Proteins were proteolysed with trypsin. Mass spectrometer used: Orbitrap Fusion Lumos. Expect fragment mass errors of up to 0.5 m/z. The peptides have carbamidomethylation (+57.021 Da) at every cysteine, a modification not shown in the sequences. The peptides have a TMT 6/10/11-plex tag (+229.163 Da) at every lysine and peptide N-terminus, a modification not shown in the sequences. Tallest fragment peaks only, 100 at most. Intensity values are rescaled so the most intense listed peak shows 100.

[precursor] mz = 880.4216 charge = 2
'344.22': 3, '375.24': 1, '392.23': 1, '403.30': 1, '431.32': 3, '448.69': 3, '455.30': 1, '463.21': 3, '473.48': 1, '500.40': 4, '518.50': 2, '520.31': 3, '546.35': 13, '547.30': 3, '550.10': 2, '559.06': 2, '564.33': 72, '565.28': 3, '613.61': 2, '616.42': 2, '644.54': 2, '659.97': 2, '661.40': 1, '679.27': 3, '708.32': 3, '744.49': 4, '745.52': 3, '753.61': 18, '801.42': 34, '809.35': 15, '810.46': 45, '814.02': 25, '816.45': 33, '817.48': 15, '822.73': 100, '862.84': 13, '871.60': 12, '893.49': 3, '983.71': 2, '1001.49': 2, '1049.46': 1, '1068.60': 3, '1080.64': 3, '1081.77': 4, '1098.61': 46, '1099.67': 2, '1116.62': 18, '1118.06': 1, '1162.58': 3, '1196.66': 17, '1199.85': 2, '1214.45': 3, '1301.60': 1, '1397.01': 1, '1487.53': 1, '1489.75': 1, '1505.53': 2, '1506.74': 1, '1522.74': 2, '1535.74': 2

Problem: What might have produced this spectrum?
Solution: NSS[+79.9663]LRLTDTAGCR, probability 95%; alternatively NS[+79.9663]SLRLTDTAGCR, probability 5%
Positional isomers that this scan does not fully resolve.

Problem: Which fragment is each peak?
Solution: {"344.22": "b1", "392.23": "y3", "403.30": "a2", "431.32": "b2", "463.21": "y4", "500.40": "b3-H3PO4", "546.35": "y5-H2O", "564.33": "y5", "565.28": "y5 isotope", "659.97": "y12-H3PO4^2+", "679.27": "y6", "744.49": "b12-H3PO4^2+", "871.60": "prec-H2O^2+", "893.49": "y8", "983.71": "b7-H3PO4", "1081.77": "b7", "1098.61": "b8-H3PO4", "1099.67": "b8-H3PO4 isotope", "1162.58": "y10", "1196.66": "b8"}